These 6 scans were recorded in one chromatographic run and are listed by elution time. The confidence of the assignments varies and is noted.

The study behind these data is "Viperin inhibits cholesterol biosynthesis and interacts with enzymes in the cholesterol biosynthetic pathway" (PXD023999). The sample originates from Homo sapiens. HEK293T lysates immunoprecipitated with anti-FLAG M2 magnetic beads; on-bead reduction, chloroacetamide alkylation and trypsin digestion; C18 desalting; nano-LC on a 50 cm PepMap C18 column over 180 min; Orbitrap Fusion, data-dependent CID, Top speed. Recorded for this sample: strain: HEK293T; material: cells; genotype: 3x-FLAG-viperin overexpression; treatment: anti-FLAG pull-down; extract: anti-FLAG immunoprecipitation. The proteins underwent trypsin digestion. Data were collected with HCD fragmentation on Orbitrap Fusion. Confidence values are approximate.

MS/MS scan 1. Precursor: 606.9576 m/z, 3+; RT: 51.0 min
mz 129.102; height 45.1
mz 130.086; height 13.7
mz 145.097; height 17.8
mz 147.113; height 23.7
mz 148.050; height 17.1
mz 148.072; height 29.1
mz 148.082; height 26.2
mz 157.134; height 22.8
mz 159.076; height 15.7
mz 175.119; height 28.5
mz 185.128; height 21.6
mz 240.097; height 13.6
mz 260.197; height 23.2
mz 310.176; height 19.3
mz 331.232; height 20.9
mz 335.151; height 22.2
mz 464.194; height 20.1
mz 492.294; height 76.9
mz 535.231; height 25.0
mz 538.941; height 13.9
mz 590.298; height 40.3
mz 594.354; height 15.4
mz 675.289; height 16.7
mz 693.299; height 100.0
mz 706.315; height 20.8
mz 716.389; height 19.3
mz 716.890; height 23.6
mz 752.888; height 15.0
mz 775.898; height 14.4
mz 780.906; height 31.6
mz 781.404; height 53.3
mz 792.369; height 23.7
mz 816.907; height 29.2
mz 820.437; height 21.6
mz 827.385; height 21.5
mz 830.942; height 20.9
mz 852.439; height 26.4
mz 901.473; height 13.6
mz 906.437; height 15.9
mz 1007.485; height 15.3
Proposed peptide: EQTVHEVTTVGTAEC[+57.0215]R selected as M+2 - high, 90%
Assignments: 175.119 y1; 240.097 b2-H2O; 335.151 y2; 464.194 y3; 535.231 y4; 675.289 y6-H2O; 693.299 y6; 706.315 b6-H2O; 792.369 y7; 906.437 b8-H2O; 1007.485 b9-H2O

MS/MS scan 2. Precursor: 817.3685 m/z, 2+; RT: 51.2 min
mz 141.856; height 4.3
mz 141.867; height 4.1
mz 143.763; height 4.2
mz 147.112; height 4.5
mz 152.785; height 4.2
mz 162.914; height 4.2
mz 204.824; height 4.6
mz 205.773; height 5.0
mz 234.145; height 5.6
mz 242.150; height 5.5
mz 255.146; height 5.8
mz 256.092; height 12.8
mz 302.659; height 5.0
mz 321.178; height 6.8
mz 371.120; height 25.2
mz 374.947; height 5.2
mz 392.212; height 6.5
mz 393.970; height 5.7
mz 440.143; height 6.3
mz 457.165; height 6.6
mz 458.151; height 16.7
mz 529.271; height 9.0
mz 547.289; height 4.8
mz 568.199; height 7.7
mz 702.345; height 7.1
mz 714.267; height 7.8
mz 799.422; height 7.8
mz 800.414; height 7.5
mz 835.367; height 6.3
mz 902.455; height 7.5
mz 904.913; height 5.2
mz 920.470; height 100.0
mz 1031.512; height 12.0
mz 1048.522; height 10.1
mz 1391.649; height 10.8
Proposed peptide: TN[-17.0265]GDSQQPSSSGLASSK - moderate, 70%
Assignments: 147.112 y1; 234.145 y2; 242.150 GLA internal; 256.092 b3; 321.178 y3; 371.120 b4; 392.212 y4; 440.143 b5-H2O; 458.151 b5; 568.199 b6-H2O; 714.267 b7; 902.455 y10-H2O; 920.470 y10; 1031.512 y11-NH3; 1048.522 y11

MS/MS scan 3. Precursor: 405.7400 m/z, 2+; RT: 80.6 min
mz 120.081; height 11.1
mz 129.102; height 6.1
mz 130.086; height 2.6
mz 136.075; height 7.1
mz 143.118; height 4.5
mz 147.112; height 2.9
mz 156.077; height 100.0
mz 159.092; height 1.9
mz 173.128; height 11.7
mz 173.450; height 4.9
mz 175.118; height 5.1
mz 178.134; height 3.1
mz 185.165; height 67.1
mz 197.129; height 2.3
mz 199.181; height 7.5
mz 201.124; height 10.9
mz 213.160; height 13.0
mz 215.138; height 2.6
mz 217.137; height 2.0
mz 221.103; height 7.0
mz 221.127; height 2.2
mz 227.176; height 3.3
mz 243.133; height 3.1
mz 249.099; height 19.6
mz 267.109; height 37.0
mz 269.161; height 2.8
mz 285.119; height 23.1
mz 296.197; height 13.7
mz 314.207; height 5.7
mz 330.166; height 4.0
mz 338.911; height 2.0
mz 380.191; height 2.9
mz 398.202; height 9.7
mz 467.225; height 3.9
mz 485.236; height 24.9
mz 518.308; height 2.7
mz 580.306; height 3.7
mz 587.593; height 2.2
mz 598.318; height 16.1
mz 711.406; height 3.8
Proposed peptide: VLLSLEH - very high, 99%
Precursor error: +0.9 ppm
Specificity: one end was not made by the enzyme
Assignments: 156.077 y1; 173.128 LS-CO internal; 185.165 a2; 199.181 LL-CO internal; 201.124 LS internal; 213.160 b2; 215.138 LE-CO internal; 227.176 LL internal; 243.133 LE internal; 267.109 y2-H2O; 285.119 y2; 296.197 LLS-H2O internal; 314.207 LLS internal; 330.166 SLE internal; 380.191 y3-H2O; 398.202 y3; 467.225 y4-H2O; 485.236 y4; 580.306 y5-H2O; 598.318 y5; 711.406 y6

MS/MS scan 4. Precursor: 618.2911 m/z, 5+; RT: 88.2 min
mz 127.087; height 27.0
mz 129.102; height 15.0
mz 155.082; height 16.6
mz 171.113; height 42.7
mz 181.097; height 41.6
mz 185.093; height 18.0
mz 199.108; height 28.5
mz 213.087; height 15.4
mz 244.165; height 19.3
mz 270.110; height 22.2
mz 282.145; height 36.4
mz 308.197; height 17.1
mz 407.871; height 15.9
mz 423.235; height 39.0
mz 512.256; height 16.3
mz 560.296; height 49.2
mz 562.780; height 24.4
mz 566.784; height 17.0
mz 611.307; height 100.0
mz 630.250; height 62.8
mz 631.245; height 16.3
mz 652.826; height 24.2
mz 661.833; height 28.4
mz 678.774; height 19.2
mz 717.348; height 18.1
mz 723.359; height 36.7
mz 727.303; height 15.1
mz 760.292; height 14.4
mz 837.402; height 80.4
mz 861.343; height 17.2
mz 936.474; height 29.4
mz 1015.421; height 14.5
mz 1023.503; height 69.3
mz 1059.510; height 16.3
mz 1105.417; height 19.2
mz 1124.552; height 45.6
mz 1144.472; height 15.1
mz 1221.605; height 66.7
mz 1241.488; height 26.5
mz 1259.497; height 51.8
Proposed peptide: GPDETKEEEEDPPLPTTPTSVNYHFTR selected as M+1 - very high, 99%
Assignments: 127.087 a2; 155.082 b2; 171.113 PT-CO internal; 181.097 PT-H2O internal; 185.093 PD-CO internal; 199.108 PT internal; 213.087 PD internal; 270.110 b3; 308.197 PPL internal; 407.871 y10³⁺; 423.235 y3; 512.256 y8²⁺; 560.296 y4; 562.780 y9²⁺; 611.307 y10²⁺; 630.250 b11²⁺; 652.826 y11-H2O²⁺; 661.833 y11²⁺; 678.774 b12²⁺; 723.359 y5; 727.303 b13²⁺; 837.402 y6; 936.474 y7; 1015.421 b9; 1023.503 y8; 1124.552 y9; 1144.472 b10; 1221.605 y10; 1241.488 b11-H2O; 1259.497 b11

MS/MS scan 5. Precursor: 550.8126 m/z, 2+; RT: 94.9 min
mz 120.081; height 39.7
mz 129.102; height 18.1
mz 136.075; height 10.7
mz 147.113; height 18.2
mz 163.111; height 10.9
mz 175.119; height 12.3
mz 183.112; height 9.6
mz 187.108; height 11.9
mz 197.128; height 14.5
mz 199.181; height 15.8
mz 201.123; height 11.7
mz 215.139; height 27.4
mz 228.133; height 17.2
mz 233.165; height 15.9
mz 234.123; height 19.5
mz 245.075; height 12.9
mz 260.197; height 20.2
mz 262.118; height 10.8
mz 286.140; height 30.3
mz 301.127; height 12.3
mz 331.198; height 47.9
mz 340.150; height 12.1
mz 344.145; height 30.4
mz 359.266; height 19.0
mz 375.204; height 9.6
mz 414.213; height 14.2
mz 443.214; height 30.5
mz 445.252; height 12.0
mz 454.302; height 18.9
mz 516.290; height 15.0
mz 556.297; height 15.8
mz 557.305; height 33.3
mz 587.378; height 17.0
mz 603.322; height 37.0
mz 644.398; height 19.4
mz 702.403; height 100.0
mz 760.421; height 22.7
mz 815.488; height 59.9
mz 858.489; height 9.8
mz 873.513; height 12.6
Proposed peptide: GDIIN[+0.9840]EVVLK - very high, 99%
Precursor error: -1.7 ppm
Assignments: 129.102 y1-H2O; 147.113 y1; 260.197 y2; 286.140 b3; 344.145 N[+0.9840]EV internal; 359.266 y3; 443.214 N[+0.9840]EVV internal; 587.378 y5; 702.403 y6; 815.488 y7

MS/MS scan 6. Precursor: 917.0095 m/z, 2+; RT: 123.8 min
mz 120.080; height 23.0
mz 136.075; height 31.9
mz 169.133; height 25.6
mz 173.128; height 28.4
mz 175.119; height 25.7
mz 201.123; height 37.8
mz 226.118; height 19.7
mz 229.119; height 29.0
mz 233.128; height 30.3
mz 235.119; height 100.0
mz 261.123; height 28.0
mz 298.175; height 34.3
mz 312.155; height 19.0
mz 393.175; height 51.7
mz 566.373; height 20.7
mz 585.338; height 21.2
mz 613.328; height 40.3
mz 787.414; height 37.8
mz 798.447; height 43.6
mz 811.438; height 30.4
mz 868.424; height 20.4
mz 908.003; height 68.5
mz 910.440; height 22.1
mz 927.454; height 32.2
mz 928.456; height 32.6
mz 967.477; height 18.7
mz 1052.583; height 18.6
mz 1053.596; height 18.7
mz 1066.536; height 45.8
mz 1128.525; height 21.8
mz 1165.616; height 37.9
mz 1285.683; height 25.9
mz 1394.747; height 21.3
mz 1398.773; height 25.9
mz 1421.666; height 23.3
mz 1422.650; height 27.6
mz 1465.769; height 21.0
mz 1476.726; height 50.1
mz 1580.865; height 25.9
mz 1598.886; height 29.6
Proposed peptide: HPSILTC[+57.0215]LLPQLTSPR - moderate, 70%
Assignments: 175.119 y1; 235.119 b2; 298.175 PSI internal; 798.447 y7; 908.003 p-H2O²⁺; 1285.683 y11; 1398.773 y12; 1580.865 y14-H2O; 1598.886 y14